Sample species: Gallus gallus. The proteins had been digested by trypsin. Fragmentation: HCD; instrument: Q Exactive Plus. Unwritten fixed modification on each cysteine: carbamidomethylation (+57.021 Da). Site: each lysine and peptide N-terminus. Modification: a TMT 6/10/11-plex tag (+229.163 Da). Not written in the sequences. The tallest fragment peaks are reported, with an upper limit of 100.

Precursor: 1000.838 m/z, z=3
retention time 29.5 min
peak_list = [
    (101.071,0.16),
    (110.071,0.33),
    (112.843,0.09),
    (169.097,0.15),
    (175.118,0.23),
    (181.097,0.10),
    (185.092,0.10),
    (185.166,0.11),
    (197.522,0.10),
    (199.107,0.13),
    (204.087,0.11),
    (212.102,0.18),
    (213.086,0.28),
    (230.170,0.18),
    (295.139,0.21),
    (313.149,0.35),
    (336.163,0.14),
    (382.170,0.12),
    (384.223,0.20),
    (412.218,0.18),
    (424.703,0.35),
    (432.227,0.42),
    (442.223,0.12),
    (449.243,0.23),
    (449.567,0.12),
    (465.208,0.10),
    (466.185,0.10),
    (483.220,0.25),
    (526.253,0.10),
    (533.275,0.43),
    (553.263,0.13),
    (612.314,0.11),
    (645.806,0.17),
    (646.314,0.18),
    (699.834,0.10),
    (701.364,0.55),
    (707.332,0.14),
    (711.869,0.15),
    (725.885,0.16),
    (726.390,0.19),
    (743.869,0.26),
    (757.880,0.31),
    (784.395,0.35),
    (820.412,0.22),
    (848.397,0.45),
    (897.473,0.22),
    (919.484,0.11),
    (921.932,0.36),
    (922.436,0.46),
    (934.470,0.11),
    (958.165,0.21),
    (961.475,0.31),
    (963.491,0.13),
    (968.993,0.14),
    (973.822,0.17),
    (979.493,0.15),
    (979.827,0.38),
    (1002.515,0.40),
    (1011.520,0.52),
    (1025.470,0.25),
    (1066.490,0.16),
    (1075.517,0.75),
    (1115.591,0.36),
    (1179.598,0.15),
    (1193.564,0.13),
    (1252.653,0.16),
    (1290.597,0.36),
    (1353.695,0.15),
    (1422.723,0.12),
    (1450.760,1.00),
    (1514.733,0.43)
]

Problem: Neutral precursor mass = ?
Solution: Applying (m/z − 1.00728) × 3 yields 2999.492 Da.

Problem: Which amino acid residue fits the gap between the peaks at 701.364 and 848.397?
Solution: The gap equals 147.033 and corresponds to methionine (M) with oxidation, which has a residue mass of 147.035.

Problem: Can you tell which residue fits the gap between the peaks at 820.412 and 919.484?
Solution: The two peaks differ by 99.072; this matches valine (V), residue mass 99.068.

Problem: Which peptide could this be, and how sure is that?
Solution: SDTPAM[+15.9949]LNPTNVPTHLM[+15.9949]VLCCVLR [99%]

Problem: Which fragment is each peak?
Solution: y12-CH4SO+ = 1450.760 | b8+ = 1075.517 | b5+ = 701.364 | b8-CH4SO+ = 1011.520 | b6+ = 848.397 | b3+ = 533.275 | b2+ = 432.227 | y8-CH4SO+ = 1002.515 | b6-CH4SO+ = 784.395 | int NPT = 313.149 | imm(H) = 110.071 | y12++ = 757.880 | b7+ = 961.475 | y1+ = 175.118 | y6+ = 820.412 | int NPT-H2O = 295.139 | y12-CH4SO++ isotope = 726.390 | cleaved tag = 230.170 | int PTNV = 412.218 | y10-CH4SO+ = 1252.653 | y12-CH4SO++ = 725.885 | y9+ = 1179.598 | int PTH = 336.163 | y5+ = 707.332 | y16++ = 963.491 | b4-H2O+ = 612.314 | y7+ = 919.484

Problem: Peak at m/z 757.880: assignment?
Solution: The ion y12++ gives the peak at m/z 757.880; it corresponds to the last 12 residues (PTHLMVLCCVLR), charge 2+.

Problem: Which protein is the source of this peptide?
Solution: Family with sequence similarity 120 member C (FAM120C, A0A8V1AA09), residues 674 to 697.

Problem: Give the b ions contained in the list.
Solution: b2, b3, b5, b6, b7 and b8.

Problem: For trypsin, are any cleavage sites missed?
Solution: No, none.